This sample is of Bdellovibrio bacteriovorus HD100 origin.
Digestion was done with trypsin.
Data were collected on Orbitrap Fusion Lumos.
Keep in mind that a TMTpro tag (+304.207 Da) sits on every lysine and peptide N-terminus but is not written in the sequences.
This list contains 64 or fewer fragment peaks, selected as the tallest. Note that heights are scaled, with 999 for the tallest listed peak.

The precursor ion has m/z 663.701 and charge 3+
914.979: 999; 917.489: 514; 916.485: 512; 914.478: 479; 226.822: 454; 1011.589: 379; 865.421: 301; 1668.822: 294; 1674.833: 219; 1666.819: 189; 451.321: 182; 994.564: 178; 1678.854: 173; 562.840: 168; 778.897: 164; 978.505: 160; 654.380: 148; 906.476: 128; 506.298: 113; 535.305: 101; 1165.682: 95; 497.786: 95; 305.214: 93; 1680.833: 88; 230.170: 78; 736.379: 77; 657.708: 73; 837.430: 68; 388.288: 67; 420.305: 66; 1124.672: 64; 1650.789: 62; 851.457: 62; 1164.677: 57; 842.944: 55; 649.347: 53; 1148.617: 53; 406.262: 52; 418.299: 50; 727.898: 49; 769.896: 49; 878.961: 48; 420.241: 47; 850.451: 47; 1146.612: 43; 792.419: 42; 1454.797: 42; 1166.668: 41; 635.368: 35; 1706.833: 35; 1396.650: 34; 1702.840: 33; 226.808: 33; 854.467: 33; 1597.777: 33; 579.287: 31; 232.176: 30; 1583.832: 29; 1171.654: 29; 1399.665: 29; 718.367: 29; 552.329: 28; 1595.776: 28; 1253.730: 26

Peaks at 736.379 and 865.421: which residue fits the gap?
Gap: 129.042 | Match: glutamate (E) | Residue mass: 129.043

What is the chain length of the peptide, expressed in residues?
12 residues in total.

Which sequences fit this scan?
{"TENSEIPSGYRK": 0.99}

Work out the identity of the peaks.
| m/z | ion |
|---|---|
| 305.214 | intact tag |
| 406.262 | b1 |
| 451.321 | y1 |
| 497.786 | y6-NH3++ |
| 506.298 | y6++ |
| 535.305 | b2 |
| 562.840 | y7++ |
| 649.347 | b3 |
| 718.367 | b4-H2O |
| 727.898 | y10++ |
| 736.379 | b4 |
| 769.896 | b11++ |
| 792.419 | y11++ |
| 837.430 | a5 |
| 865.421 | b5 |
| 978.505 | b6 |
| 994.564 | y6-NH3 |
| 1011.589 | y6 |
| 1124.672 | y7 |
| 1454.797 | y10 |
| 1583.832 | y11 |

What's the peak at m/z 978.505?
The identity of the m/z 978.505 peak is b6: the first 6 residues (TENSEI), charge 1+.